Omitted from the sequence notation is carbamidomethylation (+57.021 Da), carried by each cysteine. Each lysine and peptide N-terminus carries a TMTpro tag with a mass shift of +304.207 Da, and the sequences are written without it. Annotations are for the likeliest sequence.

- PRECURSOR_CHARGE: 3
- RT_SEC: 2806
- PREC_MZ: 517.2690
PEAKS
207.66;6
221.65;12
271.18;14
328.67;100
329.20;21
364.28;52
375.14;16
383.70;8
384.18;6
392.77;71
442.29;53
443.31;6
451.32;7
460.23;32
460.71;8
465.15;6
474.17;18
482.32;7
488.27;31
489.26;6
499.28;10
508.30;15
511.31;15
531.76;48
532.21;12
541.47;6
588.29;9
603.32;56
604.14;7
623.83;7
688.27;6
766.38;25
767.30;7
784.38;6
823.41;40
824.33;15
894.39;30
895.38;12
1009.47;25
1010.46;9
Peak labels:
375.14 y3
488.27 y4
603.32 y5
766.38 y6
823.41 y7
894.39 y8
1009.47 y9
442.29 b1
221.65 b1^2+
541.47 b2
271.18 b2^2+
328.67 b3^2+
364.28 b4^2+
784.38 b5
392.77 b5^2+
474.17 b6^2+
531.76 b7^2+
588.29 b8^2+
623.83 b9^2+
688.27 b10^2+
383.70 y6^2+ or b5-H2O^2+
511.31 prec-H2O^3+
443.31 b1 isotope
489.26 y4 isotope
604.14 y5 isotope
767.30 y6 isotope
824.33 y7 isotope
895.38 y8 isotope
1010.46 y9 isotope
Assignment: HVDAGYDIAER
Chance of being right: 99%
Modifications: only the fixed ones
Chemical formula: C61[13C]7H105N17[15N]2O22
Precursor error: -0.3 ppm
Source protein: Urocanate hydratase (hutU, A0A291Q9T0)
Protein positions: 527-537
Taxon: Streptomyces formicae
Order taken from the database: none

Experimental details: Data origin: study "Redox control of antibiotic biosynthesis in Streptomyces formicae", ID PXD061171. Organism(s): Streptomyces formicae. The study examines how the formicamycin biosynthetic gene cluster in Streptomyces formicae is regulated by its pathway-specific regulators, including the redox-sensitive MarR-family repressor ForJ. Whole-cell proteomics compared wild type with a forJ deletion mutant grown on solid medium, using TMT16plex multiplexing with high-pH reversed-phase fractionation. Experimental condition: material: whole-cell biomass; medium: SFM agar; time: 5 days growth. Proteins were subjected to digestion with trypsin. Peptides were fragmented with CID and the spectra were recorded on Orbitrap Eclipse. Fragment m/z values are accurate only to about 0.5.